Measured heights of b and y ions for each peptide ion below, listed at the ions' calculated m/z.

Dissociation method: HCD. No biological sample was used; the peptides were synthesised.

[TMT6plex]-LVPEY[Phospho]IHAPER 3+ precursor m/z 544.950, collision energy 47
m/z = 442.323 | intensity = 1.00 | ann = b2
m/z = 343.254 | intensity = 0.74 | ann = b1
m/z = 472.251 | intensity = 0.44 | ann = y4
m/z = 175.119 | intensity = 0.41 | ann = y1
m/z = 401.214 | intensity = 0.40 | ann = y3
m/z = 668.418 | intensity = 0.34 | ann = b4
m/z = 609.310 | intensity = 0.23 | ann = y5
m/z = 305.159 | intensity = 0.09 | ann = y5 2+
m/z = 911.448 | intensity = 0.07 | ann = b5
m/z = 304.162 | intensity = 0.03 | ann = y2
m/z = 722.394 | intensity = 0.03 | ann = y6
m/z = 965.424 | intensity = 0.02 | ann = y7
m/z = 1024.532 | intensity = 0.02 | ann = b6
m/z = 539.375 | intensity = 0.01 | ann = b3
m/z = 1191.519 | intensity = 0.01 | ann = y9

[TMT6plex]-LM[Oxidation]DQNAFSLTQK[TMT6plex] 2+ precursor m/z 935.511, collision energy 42
m/z = 343.254 | intensity = 1.00 | ann = b1
m/z = 376.276 | intensity = 0.96 | ann = y1
m/z = 605.382 | intensity = 0.66 | ann = y3
m/z = 504.334 | intensity = 0.57 | ann = y2
m/z = 805.498 | intensity = 0.39 | ann = y5
m/z = 718.466 | intensity = 0.27 | ann = y4
m/z = 952.567 | intensity = 0.19 | ann = y6
m/z = 1023.604 | intensity = 0.11 | ann = y7
m/z = 490.290 | intensity = 0.07 | ann = b2
m/z = 847.418 | intensity = 0.07 | ann = b5
m/z = 918.455 | intensity = 0.06 | ann = b6
m/z = 1137.646 | intensity = 0.06 | ann = y8
m/z = 1265.705 | intensity = 0.06 | ann = y9
m/z = 733.375 | intensity = 0.04 | ann = b4
m/z = 1065.524 | intensity = 0.03 | ann = b7
m/z = 1152.556 | intensity = 0.03 | ann = b8
m/z = 1380.732 | intensity = 0.03 | ann = y10

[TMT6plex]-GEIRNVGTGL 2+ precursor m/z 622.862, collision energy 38
m/z = 416.234 | intensity = 1.00 | ann = b2
m/z = 189.123 | intensity = 0.71 | ann = y2
m/z = 400.235 | intensity = 0.57 | ann = b5 2+
m/z = 829.489 | intensity = 0.56 | ann = y8
m/z = 529.318 | intensity = 0.47 | ann = b3
m/z = 557.314 | intensity = 0.47 | ann = b9 2+
m/z = 528.804 | intensity = 0.30 | ann = b8 2+
m/z = 478.280 | intensity = 0.24 | ann = b7 2+
m/z = 290.171 | intensity = 0.23 | ann = y3
m/z = 132.102 | intensity = 0.21 | ann = y1
m/z = 449.769 | intensity = 0.18 | ann = b6 2+
m/z = 716.405 | intensity = 0.18 | ann = y7
m/z = 287.192 | intensity = 0.15 | ann = b1
m/z = 347.193 | intensity = 0.10 | ann = y4
m/z = 958.532 | intensity = 0.09 | ann = y9
m/z = 685.419 | intensity = 0.08 | ann = b4
m/z = 446.261 | intensity = 0.05 | ann = y5
m/z = 955.552 | intensity = 0.05 | ann = b7
m/z = 799.462 | intensity = 0.04 | ann = b5
m/z = 560.304 | intensity = 0.03 | ann = y6
m/z = 898.531 | intensity = 0.02 | ann = b6
m/z = 1113.621 | intensity = 0.02 | ann = b9

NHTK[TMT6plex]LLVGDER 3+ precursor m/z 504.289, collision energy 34
m/z = 304.162 | intensity = 1.00 | ann = y2
m/z = 630.380 | intensity = 0.89 | ann = y9 2+
m/z = 175.119 | intensity = 0.69 | ann = y1
m/z = 252.109 | intensity = 0.57 | ann = b2
m/z = 575.278 | intensity = 0.51 | ann = y5
m/z = 412.253 | intensity = 0.40 | ann = b5 2+
m/z = 688.362 | intensity = 0.34 | ann = y6
m/z = 355.711 | intensity = 0.31 | ann = b4 2+
m/z = 468.795 | intensity = 0.29 | ann = b6 2+
m/z = 579.856 | intensity = 0.29 | ann = y8 2+
m/z = 476.210 | intensity = 0.23 | ann = y4
m/z = 604.353 | intensity = 0.17 | ann = b9 2+
m/z = 801.446 | intensity = 0.17 | ann = y7
m/z = 353.157 | intensity = 0.09 | ann = b3
m/z = 518.329 | intensity = 0.09 | ann = b7 2+

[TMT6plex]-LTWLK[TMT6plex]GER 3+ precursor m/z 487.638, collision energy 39
m/z = 175.119 | intensity = 1.00 | ann = y1
m/z = 643.897 | intensity = 0.78 | ann = b7 2+
m/z = 630.381 | intensity = 0.46 | ann = b3
m/z = 559.830 | intensity = 0.44 | ann = y7 2+
m/z = 550.865 | intensity = 0.43 | ann = b5 2+
m/z = 444.302 | intensity = 0.33 | ann = b2
m/z = 343.254 | intensity = 0.25 | ann = b1
m/z = 579.376 | intensity = 0.24 | ann = b6 2+
m/z = 416.266 | intensity = 0.12 | ann = y5 2+
m/z = 509.306 | intensity = 0.12 | ann = y6 2+
m/z = 361.183 | intensity = 0.10 | ann = y3
m/z = 743.465 | intensity = 0.10 | ann = b4
m/z = 359.724 | intensity = 0.06 | ann = y4 2+
m/z = 831.525 | intensity = 0.04 | ann = y5
m/z = 718.441 | intensity = 0.03 | ann = y4
m/z = 1118.652 | intensity = 0.03 | ann = y7
m/z = 1017.604 | intensity = 0.02 | ann = y6